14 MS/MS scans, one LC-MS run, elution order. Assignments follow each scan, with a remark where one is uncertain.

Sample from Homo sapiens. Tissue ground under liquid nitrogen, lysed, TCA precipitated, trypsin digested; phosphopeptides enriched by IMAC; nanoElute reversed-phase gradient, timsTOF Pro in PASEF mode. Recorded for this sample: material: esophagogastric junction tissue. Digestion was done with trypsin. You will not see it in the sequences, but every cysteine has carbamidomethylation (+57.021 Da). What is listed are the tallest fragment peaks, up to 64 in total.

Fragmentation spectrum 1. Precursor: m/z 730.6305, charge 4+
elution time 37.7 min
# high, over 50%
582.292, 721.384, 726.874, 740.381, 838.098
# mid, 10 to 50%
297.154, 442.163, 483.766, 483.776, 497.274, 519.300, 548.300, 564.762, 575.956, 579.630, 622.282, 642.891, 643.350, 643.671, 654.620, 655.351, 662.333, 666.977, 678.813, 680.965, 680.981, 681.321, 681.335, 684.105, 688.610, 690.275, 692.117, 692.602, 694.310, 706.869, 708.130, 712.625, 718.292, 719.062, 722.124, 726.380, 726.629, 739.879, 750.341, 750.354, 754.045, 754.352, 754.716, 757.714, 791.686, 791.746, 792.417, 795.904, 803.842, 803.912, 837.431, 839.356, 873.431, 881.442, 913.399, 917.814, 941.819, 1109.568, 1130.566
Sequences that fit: {"PAQLHIGFQALHQFCAQHGRPPRPR": 0.65, "none of these": 0.35}
Ions assigned:
- 297.154: b3
- 643.350: b6-17
- 688.610: y23(4+)
- 721.384: b13(2+)
- 726.380: prec-17(4+)
- 726.629: prec-17(4+) isotope
- 726.874: prec-17(4+) 2nd isotope
- 739.879: y12(2+)
- 754.045: y19(3+)
- 791.746: y20(3+)
- 803.912: y13(2+)
- 837.431: y21(3+)
- 917.814: y23(3+)
- 1130.566: y19(2+)

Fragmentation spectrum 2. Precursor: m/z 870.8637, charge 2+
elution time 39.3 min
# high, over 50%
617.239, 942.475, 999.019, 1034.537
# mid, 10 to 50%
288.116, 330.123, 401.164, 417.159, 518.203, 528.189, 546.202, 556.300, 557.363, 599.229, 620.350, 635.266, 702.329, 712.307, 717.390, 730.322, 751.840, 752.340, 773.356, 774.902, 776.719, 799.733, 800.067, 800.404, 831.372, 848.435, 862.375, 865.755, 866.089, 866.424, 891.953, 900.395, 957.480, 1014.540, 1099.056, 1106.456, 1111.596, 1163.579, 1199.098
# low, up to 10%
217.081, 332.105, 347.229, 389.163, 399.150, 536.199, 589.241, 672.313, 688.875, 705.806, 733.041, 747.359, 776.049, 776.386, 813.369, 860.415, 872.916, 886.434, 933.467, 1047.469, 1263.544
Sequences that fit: {"SEDFGVN[Deamidated]EDLADSDAR": 0.45, "none of these": 0.55}
Ions assigned:
- 217.081: b2
- 332.105: b3
- 536.199: b5
- 635.266: b6
- 747.359: y7
- 862.375: y8
- 1106.456: y10

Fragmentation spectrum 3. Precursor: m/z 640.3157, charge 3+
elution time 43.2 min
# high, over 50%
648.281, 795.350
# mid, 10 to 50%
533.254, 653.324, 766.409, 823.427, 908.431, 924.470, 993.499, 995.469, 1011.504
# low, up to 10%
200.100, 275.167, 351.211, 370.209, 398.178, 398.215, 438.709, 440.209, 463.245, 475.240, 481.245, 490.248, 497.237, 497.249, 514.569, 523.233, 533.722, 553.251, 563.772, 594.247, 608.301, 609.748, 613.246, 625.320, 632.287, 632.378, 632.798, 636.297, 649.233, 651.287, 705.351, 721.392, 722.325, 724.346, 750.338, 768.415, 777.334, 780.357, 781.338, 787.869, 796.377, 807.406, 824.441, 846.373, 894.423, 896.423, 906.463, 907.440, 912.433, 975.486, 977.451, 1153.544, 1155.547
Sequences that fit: no confident match

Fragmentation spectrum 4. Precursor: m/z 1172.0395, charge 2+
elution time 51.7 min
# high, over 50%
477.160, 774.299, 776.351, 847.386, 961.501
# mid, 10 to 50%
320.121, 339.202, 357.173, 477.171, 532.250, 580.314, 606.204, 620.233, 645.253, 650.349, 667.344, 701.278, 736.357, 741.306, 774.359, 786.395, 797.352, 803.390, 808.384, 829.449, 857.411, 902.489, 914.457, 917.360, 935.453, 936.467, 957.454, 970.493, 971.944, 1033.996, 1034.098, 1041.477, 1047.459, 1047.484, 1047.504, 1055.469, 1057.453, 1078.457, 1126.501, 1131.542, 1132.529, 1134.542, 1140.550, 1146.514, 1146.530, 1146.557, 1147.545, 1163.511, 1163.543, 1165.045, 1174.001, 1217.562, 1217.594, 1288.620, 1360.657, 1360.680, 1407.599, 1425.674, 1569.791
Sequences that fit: {"M[Oxidation]EAEPAEPLAAAVEAAN[Deamidated]GAEQTR": 0.75, "M[Oxidation]EAEPAEPLAAAVEAANGAEQ[Deamidated]TR": 0.10, "none of these": 0.15}
These differ only in where the modification sits.
Ions assigned for the first candidate:
- 320.121: a3
- 477.160: b4
- 645.253: b6
- 774.299: b7
- 776.351: y7
- 847.386: y8
- 1033.996: y21(2+)
- 1047.459: y10
- 1055.469: b10
- 1126.501: b11
- 1146.530: y11
- 1163.543: prec-17(2+)
- 1217.562: y12
- 1288.620: y13
- 1425.674: b14
- 1569.791: y16

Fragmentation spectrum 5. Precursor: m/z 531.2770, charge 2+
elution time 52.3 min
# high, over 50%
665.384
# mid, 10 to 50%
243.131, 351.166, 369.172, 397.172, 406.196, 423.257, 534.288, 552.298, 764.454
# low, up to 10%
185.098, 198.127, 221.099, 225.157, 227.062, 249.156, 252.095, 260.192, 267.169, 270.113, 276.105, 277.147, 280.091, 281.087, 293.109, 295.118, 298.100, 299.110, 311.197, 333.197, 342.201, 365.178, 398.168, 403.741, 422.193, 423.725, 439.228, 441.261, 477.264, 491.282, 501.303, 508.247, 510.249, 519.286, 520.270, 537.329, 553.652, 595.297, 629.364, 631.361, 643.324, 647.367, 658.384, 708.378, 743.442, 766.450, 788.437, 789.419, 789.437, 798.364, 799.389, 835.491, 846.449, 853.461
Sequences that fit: {"ED[Dehydrated]AVLEYLK": 0.60, "E[Dehydrated]DAVLEYLK": 0.30}
These differ only in where the modification sits.
Ions assigned for the first candidate:
- 227.062: b2
- 243.131: internal LE
- 260.192: y2
- 270.113: a3
- 280.091: b3-18
- 293.109: internal EY
- 298.100: b3
- 333.197: y5(2+)
- 342.201: internal VLE
- 369.172: a4
- 397.172: b4
- 406.196: internal LEY
- 423.257: y3
- 510.249: b5
- 534.288: y4-18
- 552.298: y4
- 647.367: y5-18
- 665.384: y5
- 764.454: y6
- 835.491: y7

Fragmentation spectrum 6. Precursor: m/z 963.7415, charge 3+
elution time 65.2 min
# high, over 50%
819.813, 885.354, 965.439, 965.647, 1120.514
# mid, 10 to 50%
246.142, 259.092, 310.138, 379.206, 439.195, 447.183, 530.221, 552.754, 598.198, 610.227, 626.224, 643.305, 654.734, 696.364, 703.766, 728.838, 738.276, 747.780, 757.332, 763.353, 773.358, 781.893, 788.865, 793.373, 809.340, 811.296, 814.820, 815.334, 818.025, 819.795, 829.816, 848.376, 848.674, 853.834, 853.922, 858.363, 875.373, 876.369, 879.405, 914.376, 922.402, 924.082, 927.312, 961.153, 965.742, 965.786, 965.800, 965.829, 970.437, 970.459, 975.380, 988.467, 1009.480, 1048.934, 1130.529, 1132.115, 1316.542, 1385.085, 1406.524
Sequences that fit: {"IECQDNGDGSCAVSYLPTEPGEYTIN": 0.60, "none of these": 0.40}
Ions assigned:
- 246.142: y2
- 793.373: y7
- 922.402: y8
- 1120.514: y10
- 1406.524: b13

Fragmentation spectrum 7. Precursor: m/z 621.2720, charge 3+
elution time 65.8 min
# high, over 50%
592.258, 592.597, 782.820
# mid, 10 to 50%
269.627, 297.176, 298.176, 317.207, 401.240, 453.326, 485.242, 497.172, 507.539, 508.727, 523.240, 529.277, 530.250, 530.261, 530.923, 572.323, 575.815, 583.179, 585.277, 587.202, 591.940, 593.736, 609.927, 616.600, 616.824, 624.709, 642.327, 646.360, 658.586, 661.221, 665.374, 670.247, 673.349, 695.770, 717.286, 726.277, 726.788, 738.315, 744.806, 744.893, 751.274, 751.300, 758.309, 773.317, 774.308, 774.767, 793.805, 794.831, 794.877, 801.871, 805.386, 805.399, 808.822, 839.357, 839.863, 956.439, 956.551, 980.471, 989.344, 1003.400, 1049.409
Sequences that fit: not identified

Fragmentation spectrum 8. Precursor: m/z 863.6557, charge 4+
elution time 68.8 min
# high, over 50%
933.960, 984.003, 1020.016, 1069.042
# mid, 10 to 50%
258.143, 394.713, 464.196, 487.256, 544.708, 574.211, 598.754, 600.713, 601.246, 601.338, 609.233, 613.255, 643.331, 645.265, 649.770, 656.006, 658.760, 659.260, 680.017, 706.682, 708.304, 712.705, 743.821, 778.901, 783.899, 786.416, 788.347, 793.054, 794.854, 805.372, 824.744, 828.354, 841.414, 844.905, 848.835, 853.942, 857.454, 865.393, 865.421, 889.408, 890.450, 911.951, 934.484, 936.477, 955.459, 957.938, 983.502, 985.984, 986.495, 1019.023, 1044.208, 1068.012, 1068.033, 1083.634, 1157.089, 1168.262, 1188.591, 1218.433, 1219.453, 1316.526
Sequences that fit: {"AN[Deamidated]EFHDVNCEVVAVSVDSHFSHLAWINTPR": 0.55, "ANEFHDVN[Deamidated]CEVVAVSVDSHFSHLAWINTPR": 0.30, "none of these": 0.15}
These differ only in where the modification sits.
Ions assigned for the first candidate:
- 258.143: internal AVS
- 487.256: y4
- 544.708: b9(2+)
- 600.713: b10-17(2+)
- 609.233: b10(2+)
- 649.770: b11-18(2+)
- 656.006: y17(3+)
- 658.760: b11(2+)
- 659.260: b11(2+) isotope
- 708.304: b12(2+)
- 712.705: y19(3+)
- 743.821: b13(2+)
- 786.416: y6
- 828.354: b15-17(2+)
- 857.454: y7
- 889.408: b24(3+)
- 890.450: y15(2+)
- 933.960: y16(2+)
- 983.502: y17(2+)
- 984.003: y17(2+) isotope
- 1019.023: y18(2+)
- 1316.526: b11

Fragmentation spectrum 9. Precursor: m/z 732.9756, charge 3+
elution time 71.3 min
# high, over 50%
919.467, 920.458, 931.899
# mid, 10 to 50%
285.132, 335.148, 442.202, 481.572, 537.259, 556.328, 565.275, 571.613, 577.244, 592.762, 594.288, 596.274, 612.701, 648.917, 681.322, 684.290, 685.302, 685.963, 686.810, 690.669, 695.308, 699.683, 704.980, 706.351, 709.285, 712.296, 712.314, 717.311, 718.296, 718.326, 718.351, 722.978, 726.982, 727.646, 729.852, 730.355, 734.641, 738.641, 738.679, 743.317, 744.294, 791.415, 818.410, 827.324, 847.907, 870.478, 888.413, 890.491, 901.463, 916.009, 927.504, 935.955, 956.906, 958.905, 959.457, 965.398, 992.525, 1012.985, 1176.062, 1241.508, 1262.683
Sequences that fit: not identified

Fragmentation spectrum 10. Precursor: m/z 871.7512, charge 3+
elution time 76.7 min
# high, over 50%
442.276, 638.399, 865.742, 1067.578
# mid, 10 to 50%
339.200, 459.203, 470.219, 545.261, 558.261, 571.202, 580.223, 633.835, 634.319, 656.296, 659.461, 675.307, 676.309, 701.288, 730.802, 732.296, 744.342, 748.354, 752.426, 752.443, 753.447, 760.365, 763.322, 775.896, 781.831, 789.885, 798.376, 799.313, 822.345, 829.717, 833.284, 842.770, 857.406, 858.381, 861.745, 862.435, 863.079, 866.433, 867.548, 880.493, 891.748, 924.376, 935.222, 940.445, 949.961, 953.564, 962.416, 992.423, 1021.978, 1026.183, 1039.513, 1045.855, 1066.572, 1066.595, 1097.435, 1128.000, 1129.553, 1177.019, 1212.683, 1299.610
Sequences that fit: no reliable match

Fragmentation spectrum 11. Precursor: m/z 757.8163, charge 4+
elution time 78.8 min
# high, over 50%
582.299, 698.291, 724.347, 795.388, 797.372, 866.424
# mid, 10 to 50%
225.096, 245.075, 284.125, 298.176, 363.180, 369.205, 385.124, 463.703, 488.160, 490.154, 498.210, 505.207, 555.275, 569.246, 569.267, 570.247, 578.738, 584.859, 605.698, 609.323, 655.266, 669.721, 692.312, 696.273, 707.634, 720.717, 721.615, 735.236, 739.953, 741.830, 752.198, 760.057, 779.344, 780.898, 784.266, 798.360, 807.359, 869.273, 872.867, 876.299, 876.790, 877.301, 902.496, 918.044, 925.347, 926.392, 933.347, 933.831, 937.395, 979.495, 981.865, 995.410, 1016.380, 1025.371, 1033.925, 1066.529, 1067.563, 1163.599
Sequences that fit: {"SHCIAEVENDEM[Oxidation]PADLPSLAADFVESK with a calcium ion in place of two protons (+37.947 Da) (unlocalised)": 0.55, "SHCIAEVENDEMP[Oxidation]ADLPSLAADFVESK plus a calcium ion in place of two protons (+37.947 Da), site not determined": 0.35}
These differ only in where the modification sits.
Ions assigned for the first candidate:
- 225.096: b2
- 245.075: internal DE
- 298.176: internal LPS
- 363.180: y3
- 385.124: b3
- 463.703: b8(2+)
- 488.160: internal ENDE
- 498.210: b4
- 555.275: internal PSLAAD
- 569.246: b5
- 582.299: y11(2+)
- 609.323: y5
- 698.291: b6
- 724.347: y6
- 741.830: y14-18(2+)
- 779.344: b7-18
- 795.388: y7
- 797.372: b7
- 866.424: y8
- 876.790: b15(2+)
- 926.392: b8
- 933.347: b16(2+)
- 937.395: y17(2+)
- 979.495: y9
- 981.865: b17(2+)
- 1016.380: b18-18(2+)
- 1025.371: b18(2+)
- 1066.529: y10
- 1163.599: y11

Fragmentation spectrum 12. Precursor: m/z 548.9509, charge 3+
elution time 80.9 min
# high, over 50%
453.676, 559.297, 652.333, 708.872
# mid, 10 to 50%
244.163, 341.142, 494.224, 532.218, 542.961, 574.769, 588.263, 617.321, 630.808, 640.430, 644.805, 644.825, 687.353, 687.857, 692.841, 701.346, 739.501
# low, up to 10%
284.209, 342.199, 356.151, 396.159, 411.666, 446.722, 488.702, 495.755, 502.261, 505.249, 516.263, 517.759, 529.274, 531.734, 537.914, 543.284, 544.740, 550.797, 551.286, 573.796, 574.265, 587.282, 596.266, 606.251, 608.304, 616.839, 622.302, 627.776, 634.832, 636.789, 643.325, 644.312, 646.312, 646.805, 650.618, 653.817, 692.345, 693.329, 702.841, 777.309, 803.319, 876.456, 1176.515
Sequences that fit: {"DLLADPQDVGLLLPK + a calcium ion in place of two protons (+37.947 Da) (site open)": 0.40, "none of these": 0.60}
Ions assigned:
- 244.163: y2
- 341.142: internal PQD
- 342.199: b3
- 543.284: prec-17(3+)
- 608.304: y11-17(2+)
- 640.430: y6
- 643.325: y12-18(2+)
- 652.333: y12(2+)
- 708.872: y13(2+)
- 739.501: y7

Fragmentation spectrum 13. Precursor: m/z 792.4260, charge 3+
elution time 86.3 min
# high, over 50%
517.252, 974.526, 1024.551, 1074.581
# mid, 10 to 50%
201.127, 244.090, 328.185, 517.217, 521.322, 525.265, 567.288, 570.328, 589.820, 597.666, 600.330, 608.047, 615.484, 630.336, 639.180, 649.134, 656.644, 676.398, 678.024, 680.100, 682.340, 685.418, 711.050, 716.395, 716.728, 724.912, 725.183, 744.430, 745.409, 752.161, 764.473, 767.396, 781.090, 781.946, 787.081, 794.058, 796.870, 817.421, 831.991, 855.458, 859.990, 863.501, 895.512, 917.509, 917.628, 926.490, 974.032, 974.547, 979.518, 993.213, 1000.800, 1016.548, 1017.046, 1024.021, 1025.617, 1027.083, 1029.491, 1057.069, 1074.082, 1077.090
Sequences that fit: {"DIVTNN[Deamidated]GVIHLIDQVLIPDSAK": 0.50, "DIVTNNGVIHLIDQ[Deamidated]VLIPDSAK": 0.25, "none of these": 0.25}
These differ only in where the modification sits.
Ions assigned for the first candidate:
- 201.127: a2
- 328.185: b3
- 517.252: y5
- 525.265: b5-18
- 630.336: y6
- 716.395: y13-17(2+)
- 724.912: y13(2+)
- 767.396: b14(2+)
- 974.032: y18(2+)
- 974.526: y18(2+) isotope
- 1024.551: y19(2+)
- 1074.082: y20(2+)
- 1074.581: y20(2+) isotope

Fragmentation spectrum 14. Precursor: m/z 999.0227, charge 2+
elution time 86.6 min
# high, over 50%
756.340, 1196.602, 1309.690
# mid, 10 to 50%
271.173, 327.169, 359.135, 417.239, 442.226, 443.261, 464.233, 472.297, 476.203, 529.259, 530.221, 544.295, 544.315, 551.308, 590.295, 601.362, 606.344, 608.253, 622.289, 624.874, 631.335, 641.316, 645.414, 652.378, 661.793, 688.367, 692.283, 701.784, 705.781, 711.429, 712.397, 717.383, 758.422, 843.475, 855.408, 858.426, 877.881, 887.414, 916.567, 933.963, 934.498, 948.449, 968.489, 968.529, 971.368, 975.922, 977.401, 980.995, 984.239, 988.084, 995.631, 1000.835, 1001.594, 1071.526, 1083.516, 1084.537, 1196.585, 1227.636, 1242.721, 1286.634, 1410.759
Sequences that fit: {"LAEQFVLLN[Deamidated]LVYETTDK": 0.99}
Ions assigned:
- 442.226: b4
- 464.233: y4
- 590.295: y10-17(2+)
- 688.367: b6
- 756.340: y6
- 855.408: y7
- 933.963: y16-17(2+)
- 968.489: y8
- 1083.516: y9
- 1196.602: y10
- 1309.690: y11